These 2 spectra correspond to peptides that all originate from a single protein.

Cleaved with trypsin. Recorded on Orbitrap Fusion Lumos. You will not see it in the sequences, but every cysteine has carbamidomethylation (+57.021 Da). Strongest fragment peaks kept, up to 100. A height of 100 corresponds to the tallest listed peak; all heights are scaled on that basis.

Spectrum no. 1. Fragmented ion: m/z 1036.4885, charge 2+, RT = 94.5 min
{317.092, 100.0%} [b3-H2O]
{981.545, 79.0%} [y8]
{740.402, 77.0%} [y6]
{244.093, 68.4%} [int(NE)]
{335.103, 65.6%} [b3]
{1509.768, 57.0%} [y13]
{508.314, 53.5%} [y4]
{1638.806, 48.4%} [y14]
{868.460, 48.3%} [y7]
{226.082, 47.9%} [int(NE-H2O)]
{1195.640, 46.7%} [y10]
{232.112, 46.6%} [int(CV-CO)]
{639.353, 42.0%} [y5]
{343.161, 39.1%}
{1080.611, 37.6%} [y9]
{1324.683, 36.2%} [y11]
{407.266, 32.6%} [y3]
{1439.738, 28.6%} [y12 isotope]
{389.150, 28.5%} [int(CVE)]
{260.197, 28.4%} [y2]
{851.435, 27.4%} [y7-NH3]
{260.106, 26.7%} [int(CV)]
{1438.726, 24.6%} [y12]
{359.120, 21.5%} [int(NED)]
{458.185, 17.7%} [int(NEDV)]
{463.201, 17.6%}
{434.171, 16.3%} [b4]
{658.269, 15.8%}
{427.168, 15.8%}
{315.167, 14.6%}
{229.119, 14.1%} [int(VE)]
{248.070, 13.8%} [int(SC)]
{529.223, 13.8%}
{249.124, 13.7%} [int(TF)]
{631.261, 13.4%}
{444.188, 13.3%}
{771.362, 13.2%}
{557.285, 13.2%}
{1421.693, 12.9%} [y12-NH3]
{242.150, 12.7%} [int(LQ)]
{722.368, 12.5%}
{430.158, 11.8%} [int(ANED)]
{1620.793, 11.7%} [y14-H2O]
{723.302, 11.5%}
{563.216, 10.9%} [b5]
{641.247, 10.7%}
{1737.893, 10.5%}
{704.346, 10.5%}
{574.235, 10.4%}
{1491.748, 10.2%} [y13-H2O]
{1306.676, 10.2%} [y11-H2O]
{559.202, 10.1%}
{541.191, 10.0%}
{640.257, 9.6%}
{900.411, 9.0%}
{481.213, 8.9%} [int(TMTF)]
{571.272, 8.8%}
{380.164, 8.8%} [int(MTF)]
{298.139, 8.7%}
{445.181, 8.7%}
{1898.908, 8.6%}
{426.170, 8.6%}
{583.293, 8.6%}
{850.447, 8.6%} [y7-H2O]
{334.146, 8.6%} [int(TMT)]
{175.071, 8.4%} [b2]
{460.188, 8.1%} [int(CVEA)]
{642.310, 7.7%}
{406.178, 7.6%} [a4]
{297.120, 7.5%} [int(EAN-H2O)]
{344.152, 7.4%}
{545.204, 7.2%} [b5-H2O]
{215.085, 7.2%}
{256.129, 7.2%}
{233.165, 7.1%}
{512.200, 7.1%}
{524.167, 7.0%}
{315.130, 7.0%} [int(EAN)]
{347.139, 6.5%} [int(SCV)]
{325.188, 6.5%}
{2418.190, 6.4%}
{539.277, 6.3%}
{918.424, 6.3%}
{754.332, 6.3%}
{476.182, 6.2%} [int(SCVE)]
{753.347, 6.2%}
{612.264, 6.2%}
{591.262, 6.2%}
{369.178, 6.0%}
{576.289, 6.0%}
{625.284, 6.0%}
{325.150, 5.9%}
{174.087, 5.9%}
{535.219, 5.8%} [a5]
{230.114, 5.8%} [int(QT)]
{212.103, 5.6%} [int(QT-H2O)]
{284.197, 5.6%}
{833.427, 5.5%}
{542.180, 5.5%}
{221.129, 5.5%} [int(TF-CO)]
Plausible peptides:
  SSCVEANEDVLQTMTFIK - 99%

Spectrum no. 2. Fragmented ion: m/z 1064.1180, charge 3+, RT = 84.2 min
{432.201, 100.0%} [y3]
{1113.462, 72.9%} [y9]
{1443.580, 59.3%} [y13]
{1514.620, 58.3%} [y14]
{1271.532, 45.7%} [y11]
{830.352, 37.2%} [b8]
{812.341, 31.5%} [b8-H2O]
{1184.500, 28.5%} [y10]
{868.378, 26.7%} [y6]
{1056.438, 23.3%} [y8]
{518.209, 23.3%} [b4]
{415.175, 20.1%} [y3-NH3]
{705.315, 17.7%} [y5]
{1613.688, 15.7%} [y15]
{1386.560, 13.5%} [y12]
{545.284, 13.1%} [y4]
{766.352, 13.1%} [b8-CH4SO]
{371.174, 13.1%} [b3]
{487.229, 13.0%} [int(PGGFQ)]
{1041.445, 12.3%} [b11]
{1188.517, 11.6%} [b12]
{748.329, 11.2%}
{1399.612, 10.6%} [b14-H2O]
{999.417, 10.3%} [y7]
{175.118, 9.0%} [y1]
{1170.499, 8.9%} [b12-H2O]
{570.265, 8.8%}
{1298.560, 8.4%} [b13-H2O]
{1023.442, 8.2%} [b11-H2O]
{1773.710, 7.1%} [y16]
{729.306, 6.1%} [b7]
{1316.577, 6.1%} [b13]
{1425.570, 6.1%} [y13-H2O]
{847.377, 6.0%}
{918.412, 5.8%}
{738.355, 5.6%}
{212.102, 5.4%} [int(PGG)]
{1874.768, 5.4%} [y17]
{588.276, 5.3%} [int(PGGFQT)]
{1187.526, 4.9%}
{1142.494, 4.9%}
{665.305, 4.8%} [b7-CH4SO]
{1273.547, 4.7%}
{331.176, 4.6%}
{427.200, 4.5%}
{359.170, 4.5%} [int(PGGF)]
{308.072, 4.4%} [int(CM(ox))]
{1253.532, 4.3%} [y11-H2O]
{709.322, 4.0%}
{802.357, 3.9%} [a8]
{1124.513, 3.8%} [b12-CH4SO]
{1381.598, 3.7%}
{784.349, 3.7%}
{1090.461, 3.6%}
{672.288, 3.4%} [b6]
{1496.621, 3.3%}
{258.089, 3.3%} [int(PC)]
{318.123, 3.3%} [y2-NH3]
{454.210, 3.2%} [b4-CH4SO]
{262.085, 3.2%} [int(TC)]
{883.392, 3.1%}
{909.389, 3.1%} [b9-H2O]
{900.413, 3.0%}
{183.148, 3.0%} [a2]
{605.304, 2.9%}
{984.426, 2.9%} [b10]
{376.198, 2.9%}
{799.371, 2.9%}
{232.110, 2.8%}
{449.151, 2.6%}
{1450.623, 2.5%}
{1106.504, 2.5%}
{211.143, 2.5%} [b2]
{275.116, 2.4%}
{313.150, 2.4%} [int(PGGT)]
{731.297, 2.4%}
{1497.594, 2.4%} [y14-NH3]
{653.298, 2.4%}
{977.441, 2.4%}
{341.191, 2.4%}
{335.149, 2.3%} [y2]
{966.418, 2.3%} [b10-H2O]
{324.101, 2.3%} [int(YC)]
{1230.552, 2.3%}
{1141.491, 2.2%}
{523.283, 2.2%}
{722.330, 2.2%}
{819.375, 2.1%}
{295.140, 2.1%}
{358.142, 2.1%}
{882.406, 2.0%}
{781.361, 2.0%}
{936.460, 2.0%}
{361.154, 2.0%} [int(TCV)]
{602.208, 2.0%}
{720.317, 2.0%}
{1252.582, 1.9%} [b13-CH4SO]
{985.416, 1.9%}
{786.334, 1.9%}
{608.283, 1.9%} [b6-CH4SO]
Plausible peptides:
  PICM(ox)PGGTPGGFQTCVAGDSAGGMYCIPCR - 99%

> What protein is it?
Uncharacterized protein (g.10004, A0A1B6F503, Cuerna arida).

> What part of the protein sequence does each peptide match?
PICMPGGTPGGFQTCVAGDSAGGMYCIPCR (73-102), SSCVEANEDVLQTMTFIK (131-148).

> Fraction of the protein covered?
48 of its 154 residues (31%).